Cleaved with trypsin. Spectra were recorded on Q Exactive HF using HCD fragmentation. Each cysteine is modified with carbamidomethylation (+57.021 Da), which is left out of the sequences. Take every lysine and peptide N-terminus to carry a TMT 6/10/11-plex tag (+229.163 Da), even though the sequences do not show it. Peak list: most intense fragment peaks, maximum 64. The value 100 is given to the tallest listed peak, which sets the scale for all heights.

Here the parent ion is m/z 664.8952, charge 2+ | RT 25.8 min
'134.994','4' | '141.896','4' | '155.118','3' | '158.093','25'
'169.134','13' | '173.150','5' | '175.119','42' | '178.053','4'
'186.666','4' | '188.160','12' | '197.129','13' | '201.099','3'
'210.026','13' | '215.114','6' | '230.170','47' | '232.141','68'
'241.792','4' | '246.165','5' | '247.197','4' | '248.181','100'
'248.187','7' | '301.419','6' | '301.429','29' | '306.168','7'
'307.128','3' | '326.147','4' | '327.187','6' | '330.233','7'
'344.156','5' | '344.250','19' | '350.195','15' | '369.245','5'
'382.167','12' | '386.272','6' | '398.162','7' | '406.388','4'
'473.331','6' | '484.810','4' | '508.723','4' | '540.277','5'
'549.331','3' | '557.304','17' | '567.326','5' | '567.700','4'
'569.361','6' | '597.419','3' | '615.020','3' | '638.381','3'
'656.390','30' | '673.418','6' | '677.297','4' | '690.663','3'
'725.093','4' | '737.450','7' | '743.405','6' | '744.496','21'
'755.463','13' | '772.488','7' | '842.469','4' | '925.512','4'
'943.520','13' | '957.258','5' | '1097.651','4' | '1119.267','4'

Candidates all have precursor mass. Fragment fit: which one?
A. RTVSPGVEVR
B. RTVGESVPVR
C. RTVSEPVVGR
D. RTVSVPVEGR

D
A count of matched b and y ions gives 6 for A, 5 for B, 9 for C and 12 for D.

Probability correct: 0.99
Ions assigned: 232.14: y2 | 230.17: cleaved tag | 175.12: y1 | 158.09: y1-NH3 | 744.50: a5 | 557.30: y5 | 755.46: b5-NH3 | 943.52: y9 | 772.49: b5 | 569.36: b3-NH3 | 215.11: y2-NH3 | 386.27: b1 | 673.42: b4 | 743.41: y7 | 540.28: y5-NH3 | 344.16: y3-NH3 | 842.47: y8 | 925.51: y9-H2O | 1097.65: b8 | 484.81: b7++ | 549.33: b8++